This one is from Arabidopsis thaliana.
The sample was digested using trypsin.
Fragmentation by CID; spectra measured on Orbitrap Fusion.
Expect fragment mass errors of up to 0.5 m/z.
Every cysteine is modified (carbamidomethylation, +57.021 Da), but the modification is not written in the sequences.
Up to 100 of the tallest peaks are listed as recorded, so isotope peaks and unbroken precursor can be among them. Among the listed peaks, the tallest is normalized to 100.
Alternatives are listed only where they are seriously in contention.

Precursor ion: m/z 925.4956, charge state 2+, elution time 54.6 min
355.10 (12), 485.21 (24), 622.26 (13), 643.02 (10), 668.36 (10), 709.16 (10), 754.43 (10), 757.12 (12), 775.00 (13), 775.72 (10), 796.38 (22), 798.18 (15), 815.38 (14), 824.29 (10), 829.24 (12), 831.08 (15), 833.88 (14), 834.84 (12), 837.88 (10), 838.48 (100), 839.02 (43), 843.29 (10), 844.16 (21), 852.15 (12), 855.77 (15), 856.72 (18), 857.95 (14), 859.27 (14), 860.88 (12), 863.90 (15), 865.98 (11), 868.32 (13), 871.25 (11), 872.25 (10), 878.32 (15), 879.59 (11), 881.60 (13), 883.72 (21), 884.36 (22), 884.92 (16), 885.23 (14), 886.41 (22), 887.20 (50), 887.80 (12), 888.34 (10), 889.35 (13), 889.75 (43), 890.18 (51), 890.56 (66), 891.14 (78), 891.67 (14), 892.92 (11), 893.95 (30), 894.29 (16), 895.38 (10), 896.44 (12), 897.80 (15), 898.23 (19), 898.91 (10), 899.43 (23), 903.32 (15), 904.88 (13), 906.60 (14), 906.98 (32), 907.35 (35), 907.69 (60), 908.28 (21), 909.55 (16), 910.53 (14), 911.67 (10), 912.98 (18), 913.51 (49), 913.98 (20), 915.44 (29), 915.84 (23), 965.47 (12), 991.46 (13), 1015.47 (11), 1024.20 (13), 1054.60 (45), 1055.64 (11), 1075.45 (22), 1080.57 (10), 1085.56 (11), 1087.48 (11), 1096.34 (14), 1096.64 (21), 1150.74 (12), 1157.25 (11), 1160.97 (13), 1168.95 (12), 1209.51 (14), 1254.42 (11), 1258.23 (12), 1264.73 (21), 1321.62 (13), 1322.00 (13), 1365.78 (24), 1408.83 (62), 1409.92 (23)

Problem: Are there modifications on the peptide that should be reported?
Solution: Nope.

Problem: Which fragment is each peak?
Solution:
- 485.21: y4
- 886.41: y7
- 1054.60: y9
- 1264.73: y11
- 1321.62: y12
- 1408.83: y13
- 838.48: y16++
- 796.38: b9
- 1365.78: b14
- 1150.74: b12 or y10-NH3
- 1055.64: y9 M+1
- 1409.92: y13 M+1

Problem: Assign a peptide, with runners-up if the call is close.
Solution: SSPAVSGPLPAWSQPIQK
Reliability: 99%

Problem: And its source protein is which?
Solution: Protein ESSENTIAL FOR POTEXVIRUS ACCUMULATION 1 (EXA1, Q9FMM3), residues 765 to 782; it is shared, with other genes numbering 4.

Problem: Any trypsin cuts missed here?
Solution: No site was missed.

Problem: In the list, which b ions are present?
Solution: b9 and b14.

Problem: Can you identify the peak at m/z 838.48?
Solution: At m/z 838.48: y16++, corresponding to the last 16 residues (PAVSGPLPAWSQPIQK), charge 2+.